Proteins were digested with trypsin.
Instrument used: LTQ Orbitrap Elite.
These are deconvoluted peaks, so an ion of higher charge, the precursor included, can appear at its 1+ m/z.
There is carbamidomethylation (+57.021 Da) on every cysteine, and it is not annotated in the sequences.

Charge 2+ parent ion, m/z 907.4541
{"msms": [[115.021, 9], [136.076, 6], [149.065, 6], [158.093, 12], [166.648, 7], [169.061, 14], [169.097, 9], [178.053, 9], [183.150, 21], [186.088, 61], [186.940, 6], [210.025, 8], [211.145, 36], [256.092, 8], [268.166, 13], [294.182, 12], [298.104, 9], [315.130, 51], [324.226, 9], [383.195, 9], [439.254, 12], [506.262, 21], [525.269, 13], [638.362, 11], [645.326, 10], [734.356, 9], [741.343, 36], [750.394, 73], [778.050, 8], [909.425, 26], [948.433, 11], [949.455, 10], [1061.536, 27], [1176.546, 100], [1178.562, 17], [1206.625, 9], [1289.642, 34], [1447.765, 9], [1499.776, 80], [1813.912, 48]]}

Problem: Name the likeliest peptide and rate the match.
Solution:
#1 NAEPLIN[Deamidated]LDVNNPDFK [99%]

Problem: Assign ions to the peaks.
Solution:
a2: 158.093
b2-NH3: 169.061
int. PL-CO: 183.150
b2: 186.088
int. PL: 211.145
y2: 294.182
b3-NH3: 298.104
b3: 315.130
int. PLIN[Deamidated]: 439.254
y4: 506.262
b5: 525.269
b6: 638.362
y11^2: 645.326
y6: 734.356
y13^2: 750.394
y8: 948.433
y9: 1061.536
y10: 1176.546
y11: 1289.642
y13: 1499.776
prec: 1813.912

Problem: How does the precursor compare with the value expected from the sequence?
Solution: The error is +2.3 ppm, given a calculated m/z of 907.4520.

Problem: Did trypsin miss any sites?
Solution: There are none.

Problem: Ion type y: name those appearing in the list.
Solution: y2, y4, y6, y8, y9, y10, y11 and y13.